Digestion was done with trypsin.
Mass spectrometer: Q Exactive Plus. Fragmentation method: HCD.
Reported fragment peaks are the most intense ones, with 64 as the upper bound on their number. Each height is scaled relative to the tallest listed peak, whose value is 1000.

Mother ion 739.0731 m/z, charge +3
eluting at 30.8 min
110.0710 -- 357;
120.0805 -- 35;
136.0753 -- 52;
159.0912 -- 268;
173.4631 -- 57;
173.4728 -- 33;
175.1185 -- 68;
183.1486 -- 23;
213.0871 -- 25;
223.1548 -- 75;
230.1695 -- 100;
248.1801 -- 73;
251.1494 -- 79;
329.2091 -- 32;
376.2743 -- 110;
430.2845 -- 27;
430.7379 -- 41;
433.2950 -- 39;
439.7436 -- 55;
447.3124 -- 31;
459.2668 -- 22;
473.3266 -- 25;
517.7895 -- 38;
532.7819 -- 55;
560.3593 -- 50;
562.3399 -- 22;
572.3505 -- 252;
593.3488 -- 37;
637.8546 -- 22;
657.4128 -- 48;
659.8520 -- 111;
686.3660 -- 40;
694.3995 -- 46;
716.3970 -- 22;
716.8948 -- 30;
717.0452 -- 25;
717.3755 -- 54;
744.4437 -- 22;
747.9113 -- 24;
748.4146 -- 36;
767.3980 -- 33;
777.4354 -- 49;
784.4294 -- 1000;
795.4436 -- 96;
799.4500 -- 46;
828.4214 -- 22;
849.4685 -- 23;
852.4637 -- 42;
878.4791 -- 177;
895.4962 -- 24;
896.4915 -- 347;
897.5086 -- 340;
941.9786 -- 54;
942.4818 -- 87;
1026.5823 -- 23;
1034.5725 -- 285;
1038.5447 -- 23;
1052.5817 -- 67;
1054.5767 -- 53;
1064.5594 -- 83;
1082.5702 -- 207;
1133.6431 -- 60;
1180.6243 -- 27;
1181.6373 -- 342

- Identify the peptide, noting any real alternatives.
  [TMT6plex]-LSYTTTWVHLPDIANVR [99%]

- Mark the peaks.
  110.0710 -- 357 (H immonium);
120.0805 -- 35 (none);
136.0753 -- 52 (Y immonium);
159.0912 -- 268 (W immonium);
173.4631 -- 57 (none);
173.4728 -- 33 (none);
175.1185 -- 68 (y1);
183.1486 -- 23 (none);
213.0871 -- 25 (internal PD);
223.1548 -- 75 (internal HL-28);
230.1695 -- 100 (cleaved tag);
248.1801 -- 73 (none);
251.1494 -- 79 (internal HL);
329.2091 -- 32 (none);
376.2743 -- 110 (none);
430.2845 -- 27 (b2);
430.7379 -- 41 (none);
433.2950 -- 39 (none);
439.7436 -- 55 (none);
447.3124 -- 31 (none);
459.2668 -- 22 (y4);
473.3266 -- 25 (none);
517.7895 -- 38 (y9(2+));
532.7819 -- 55 (none);
560.3593 -- 50 (none);
562.3399 -- 22 (none);
572.3505 -- 252 (y5);
593.3488 -- 37 (b3);
637.8546 -- 22 (none);
657.4128 -- 48 (none);
659.8520 -- 111 (b9(2+));
686.3660 -- 40 (none);
694.3995 -- 46 (b4);
716.3970 -- 22 (b10(2+));
716.8948 -- 30 (b10(2+)+i);
717.0452 -- 25 (none);
717.3755 -- 54 (none);
744.4437 -- 22 (none);
747.9113 -- 24 (none);
748.4146 -- 36 (none);
767.3980 -- 33 (y7-17);
777.4354 -- 49 (b5-18);
784.4294 -- 1000 (y7);
795.4436 -- 96 (b5);
799.4500 -- 46 (none);
828.4214 -- 22 (none);
849.4685 -- 23 (none);
852.4637 -- 42 (none);
878.4791 -- 177 (b6-18);
895.4962 -- 24 (none);
896.4915 -- 347 (b6);
897.5086 -- 340 (y8);
941.9786 -- 54 (none);
942.4818 -- 87 (none);
1026.5823 -- 23 (none);
1034.5725 -- 285 (y9);
1038.5447 -- 23 (none);
1052.5817 -- 67 (none);
1054.5767 -- 53 (a7);
1064.5594 -- 83 (b7-18);
1082.5702 -- 207 (b7);
1133.6431 -- 60 (y10);
1180.6243 -- 27 (none);
1181.6373 -- 342 (b8)